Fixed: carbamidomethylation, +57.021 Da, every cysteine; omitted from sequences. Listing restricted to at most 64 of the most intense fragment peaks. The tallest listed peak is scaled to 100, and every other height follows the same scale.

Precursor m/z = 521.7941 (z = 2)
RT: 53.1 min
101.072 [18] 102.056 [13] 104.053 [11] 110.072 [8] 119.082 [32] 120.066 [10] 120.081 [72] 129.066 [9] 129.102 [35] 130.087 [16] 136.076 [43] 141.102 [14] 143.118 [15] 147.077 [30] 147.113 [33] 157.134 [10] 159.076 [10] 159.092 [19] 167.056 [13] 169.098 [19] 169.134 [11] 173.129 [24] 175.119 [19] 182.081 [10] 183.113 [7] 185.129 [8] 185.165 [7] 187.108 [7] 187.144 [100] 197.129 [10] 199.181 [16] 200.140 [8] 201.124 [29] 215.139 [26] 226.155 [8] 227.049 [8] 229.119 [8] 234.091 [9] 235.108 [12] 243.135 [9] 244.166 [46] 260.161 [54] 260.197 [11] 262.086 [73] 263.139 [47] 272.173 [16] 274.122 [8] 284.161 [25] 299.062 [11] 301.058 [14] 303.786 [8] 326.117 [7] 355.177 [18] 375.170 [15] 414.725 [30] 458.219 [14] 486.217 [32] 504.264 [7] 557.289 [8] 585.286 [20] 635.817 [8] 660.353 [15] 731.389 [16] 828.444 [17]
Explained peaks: 104.053 = imm. M; 129.102 = y1-H2O; 130.087 = y1-NH3; 147.113 = y1; 159.092 = imm. W; 187.144 = a2; 197.129 = b2-H2O; 215.139 = b2; 226.155 = y2-H2O; 244.166 = y2; 355.177 = internal PAW; 414.725 = y7 2+; 486.217 = internal PAWM; 585.286 = internal PAWMV; 660.353 = y5; 731.389 = y6; 828.444 = y7
Rank 1: TLPAWMVPK (almost certain)
Mods: none
Precursor error: +5.3 ppm
Share of listed intensity explained: 35%
Backbone bonds with an ion: 5 of 8
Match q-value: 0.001
Protein: Aprataxin and PNK-like factor (LOC116299363, A0A6P8IDZ6)
Residues: 180-188
Observed mass: 1041.574 Da
Order taken from the database: T1-L2, W5-V7

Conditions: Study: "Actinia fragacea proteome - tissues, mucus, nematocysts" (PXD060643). Taxon: Actinia fragacea. The sample: extract: SDT buffer protein extract, trypsin digest. The protein sample was treated with trypsin for digestion. MS/MS on Q Exactive HF, fragmentation by HCD.